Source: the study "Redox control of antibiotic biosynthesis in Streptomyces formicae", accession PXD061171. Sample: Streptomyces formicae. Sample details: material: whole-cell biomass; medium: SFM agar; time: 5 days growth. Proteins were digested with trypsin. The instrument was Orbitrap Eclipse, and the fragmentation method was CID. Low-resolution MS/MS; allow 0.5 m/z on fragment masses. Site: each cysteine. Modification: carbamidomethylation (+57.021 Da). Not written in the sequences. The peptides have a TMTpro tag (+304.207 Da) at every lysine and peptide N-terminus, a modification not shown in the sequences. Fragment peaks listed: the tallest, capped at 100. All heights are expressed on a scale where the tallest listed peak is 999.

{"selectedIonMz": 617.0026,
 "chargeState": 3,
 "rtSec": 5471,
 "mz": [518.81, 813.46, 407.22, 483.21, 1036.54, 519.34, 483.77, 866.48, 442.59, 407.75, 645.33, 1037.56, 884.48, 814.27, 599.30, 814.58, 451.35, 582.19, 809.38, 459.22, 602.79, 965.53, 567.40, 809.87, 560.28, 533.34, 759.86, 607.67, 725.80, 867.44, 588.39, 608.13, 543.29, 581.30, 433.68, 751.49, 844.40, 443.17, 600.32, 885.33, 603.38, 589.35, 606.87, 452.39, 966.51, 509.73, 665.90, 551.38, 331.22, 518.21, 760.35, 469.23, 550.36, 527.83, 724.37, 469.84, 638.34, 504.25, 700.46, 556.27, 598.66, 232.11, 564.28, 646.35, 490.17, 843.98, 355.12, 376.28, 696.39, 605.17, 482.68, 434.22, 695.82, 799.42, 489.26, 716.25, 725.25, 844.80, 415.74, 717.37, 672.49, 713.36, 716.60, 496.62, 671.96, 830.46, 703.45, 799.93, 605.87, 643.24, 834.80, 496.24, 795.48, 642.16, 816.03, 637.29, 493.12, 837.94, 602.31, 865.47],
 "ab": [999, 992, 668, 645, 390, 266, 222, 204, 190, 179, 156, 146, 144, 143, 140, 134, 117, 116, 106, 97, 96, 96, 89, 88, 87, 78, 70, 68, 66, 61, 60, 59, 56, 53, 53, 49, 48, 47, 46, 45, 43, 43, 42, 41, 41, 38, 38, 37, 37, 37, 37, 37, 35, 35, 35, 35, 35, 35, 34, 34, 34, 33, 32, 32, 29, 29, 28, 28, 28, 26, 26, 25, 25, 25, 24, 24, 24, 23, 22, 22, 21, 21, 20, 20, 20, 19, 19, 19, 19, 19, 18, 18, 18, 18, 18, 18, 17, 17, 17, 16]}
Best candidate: FWLDVAPAGEGAVGR - very high, 99%
PTMs: only the fixed ones
Elemental formula: C79[13C]7H130N20[15N]2O23
Backbone bonds with an ion: 11 of 14
From protein: Malonyl CoA-acyl carrier protein transacylase (KY5_7335, A0A291QLL4)
Location: 2419-2433
Order not shown by the fragments: F1-W2, G11-A12, G14-R15
Peak labels:
232.11	y2
331.22	y3
407.22	y9++
442.59	y10++
459.22	y5
518.81	b6++
567.40	b7++
588.39	y6
602.79	b8++
638.34	b2
645.33	y7
646.35	y7 M+1
751.49	b3
809.38	b13++
813.46	y9
814.27	y9 M+1
866.48	b4
884.48	y10
885.33	y10 M+1
965.53	b5
1036.54	b6
1037.56	b6 M+1